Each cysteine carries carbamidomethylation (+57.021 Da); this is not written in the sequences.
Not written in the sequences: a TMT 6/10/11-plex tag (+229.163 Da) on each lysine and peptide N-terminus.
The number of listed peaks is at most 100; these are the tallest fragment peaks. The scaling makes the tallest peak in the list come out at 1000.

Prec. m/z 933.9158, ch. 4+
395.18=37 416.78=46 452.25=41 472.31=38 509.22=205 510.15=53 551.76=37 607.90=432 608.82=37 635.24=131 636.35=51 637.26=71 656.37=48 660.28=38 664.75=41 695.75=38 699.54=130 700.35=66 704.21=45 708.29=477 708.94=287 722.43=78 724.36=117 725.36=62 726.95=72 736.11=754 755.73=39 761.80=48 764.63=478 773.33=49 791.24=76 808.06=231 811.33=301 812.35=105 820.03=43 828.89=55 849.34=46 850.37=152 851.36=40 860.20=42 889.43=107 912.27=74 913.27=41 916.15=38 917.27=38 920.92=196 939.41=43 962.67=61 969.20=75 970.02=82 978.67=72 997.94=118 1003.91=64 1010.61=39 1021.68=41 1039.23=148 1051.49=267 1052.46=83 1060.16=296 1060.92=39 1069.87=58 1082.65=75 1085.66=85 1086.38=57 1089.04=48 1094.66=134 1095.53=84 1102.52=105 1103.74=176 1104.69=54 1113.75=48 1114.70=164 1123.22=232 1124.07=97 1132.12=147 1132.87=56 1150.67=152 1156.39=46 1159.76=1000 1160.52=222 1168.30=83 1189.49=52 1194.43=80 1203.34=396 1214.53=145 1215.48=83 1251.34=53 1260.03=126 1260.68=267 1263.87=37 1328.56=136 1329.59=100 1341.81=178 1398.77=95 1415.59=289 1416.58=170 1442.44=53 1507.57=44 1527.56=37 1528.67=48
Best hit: QGGYSQSNYNSPGSGQNYSGPPSSYQSSQGGYGR - 99%
Error: +0.8 ppm | Intensity explained: 67% | Backbone bonds with an ion: 25 of 33 | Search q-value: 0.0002 | Observed mass: 3731.634 Da | Order taken from the database: Q1-G3, P12-G13, Q16-N17, P21-S23, Y32-R34
Ions assigned: y3 (395.18), y4 (452.25), y5 (509.22), y6 (637.26), y7 (724.36), y8 (811.33), y9 (939.41), y10 (1102.52), y10^2+ (551.76), y11 (1189.49), y14^2+ (736.11), y15 (1527.56), y15^2+ (764.63), y16^2+ (808.06), y17^2+ (889.43), y19^2+ (1010.61), y20^2+ (1039.23), y21^2+ (1082.65), y23^2+ (1159.76), y24^2+ (1203.34), y25^2+ (1260.03), y26^2+ (1341.81), y27^2+ (1398.77), b3 (472.31), b4 (635.24), b5 (722.43), b6 (850.37), b8 (1051.49), b9 (1214.53), b9^2+ (607.90), b10 (1328.56), b11 (1415.59), b11^2+ (708.29), b18^2+ (1060.16), b19^2+ (1103.74), b20^2+ (1132.12), y23-18^2+ (1150.67), b19-18^2+ (1094.66), y5 isotope (510.15), b4 isotope (636.35), y7 isotope (725.36), y8 isotope (812.35), b6 isotope (851.36), b8 isotope (1052.46), b9 isotope (1215.48), b10 isotope (1329.59), b11 isotope (1416.58)

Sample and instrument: The biological source of the sample is Homo sapiens. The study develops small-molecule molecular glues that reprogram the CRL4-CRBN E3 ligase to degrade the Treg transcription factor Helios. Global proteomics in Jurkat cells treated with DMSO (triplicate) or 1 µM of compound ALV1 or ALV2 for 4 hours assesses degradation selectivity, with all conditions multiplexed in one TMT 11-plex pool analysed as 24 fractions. Peptides were generated by digestion with trypsin. Instrument and fragmentation method: Orbitrap Fusion Lumos, CID. Fragments were measured at unit resolution, so match them within 0.5 m/z.